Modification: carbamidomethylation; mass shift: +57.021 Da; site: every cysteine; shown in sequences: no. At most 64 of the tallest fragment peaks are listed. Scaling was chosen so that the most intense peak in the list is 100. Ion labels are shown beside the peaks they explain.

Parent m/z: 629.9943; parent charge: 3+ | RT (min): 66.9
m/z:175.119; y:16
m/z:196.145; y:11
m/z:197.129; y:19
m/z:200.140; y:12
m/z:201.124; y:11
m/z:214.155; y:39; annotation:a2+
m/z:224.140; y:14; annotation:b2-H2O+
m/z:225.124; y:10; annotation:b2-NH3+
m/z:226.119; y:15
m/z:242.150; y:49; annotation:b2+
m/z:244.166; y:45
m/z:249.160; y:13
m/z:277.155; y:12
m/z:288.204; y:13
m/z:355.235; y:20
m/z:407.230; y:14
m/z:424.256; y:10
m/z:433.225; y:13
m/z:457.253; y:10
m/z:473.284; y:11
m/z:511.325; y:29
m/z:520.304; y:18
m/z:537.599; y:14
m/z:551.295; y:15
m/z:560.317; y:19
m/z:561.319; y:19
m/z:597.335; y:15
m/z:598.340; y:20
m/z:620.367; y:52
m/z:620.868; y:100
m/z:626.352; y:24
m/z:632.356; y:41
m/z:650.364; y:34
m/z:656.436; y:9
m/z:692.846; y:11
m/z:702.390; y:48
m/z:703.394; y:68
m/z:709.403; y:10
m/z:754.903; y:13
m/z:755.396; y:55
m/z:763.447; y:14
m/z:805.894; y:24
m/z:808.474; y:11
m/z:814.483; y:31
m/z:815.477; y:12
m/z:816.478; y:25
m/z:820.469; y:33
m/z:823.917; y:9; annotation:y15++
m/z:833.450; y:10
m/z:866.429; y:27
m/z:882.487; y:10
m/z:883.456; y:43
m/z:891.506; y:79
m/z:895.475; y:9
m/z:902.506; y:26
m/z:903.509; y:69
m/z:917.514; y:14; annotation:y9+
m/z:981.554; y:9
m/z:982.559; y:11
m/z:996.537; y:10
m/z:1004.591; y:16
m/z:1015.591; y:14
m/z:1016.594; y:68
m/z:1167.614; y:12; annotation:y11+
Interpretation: LQDQHVSYGGVMDVIVK - uncertain, 60% / none of these - uncertain, 40%
Observed mass: 1886.961 Da
Further peaks fit a co-eluting peptide: AATHGLVLGALQEDGPLPK, charge 3, m/z 629.68; its peaks: y2+ 244.166, y5+ 511.325, b6+ 551.295, y6+ 626.352, b7+ 650.364, y7+ 755.396, b8+ 763.447, b9+ 820.469, y8+ 883.456, b10+ 891.506, y9+ 996.537, b11+ 1004.591

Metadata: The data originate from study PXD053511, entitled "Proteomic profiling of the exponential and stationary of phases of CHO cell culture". Sample source (organism): Cricetulus griseus. Conditions of this sample: strain: CHO-K1GS (non-antibody producing); material: cell pellet; medium: CD FortiCHO with 4 mM L-glutamine; treatment: cycloheximide before harvest; dose: 100 µg/ml for 5 min; time: 96 h (exponential phase). The digest was prepared with trypsin. Recorded with HCD fragmentation (instrument: Orbitrap Eclipse).